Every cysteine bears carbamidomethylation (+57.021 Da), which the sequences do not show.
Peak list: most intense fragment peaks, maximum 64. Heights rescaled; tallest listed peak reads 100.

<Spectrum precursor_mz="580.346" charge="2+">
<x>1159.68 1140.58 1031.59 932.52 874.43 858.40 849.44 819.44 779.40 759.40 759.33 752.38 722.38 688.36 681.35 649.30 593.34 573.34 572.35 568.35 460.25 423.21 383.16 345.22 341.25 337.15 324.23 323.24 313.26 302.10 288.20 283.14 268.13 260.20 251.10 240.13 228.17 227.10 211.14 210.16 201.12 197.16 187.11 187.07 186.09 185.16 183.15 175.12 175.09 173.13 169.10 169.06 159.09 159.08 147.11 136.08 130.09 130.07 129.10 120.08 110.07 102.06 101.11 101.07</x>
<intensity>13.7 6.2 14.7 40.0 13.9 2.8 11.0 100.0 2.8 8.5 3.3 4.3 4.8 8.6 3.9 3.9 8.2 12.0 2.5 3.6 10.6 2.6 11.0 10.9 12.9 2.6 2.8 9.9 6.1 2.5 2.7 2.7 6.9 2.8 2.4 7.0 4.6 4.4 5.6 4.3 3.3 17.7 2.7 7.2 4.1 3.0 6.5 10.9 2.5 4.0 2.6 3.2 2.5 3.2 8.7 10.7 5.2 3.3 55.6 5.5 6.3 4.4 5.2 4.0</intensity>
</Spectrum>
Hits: {"KVLPEAAYLR": 0.99}
PTMs: none
Calculated mass: 1158.6761 Da
Explained intensity: 47%
Cleavages seen: 7 of 9
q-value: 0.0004
Explained peaks: 101.11 a1, 102.06 imm E, 136.08 imm Y, 175.12 y1, 210.16 b2-H2O, 211.14 b2-NH3, 227.10 int(PE), 228.17 b2, 288.20 y2, 313.26 a3, 323.24 b3-H2O, 324.23 b3-NH3, 341.25 b3, 593.34 y5, 722.38 y6, 819.44 y7, 932.52 y8, 1031.59 y9, 1159.68 precursor

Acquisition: The sample was taken from Nicotiana benthamiana. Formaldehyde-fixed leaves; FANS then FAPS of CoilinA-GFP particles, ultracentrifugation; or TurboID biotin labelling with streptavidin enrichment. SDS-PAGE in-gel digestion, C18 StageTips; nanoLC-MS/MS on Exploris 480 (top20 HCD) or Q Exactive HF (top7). Digestion protease: trypsin. Fragment m/z values are singly charged equivalents where a charge could be assigned, and as recorded otherwise.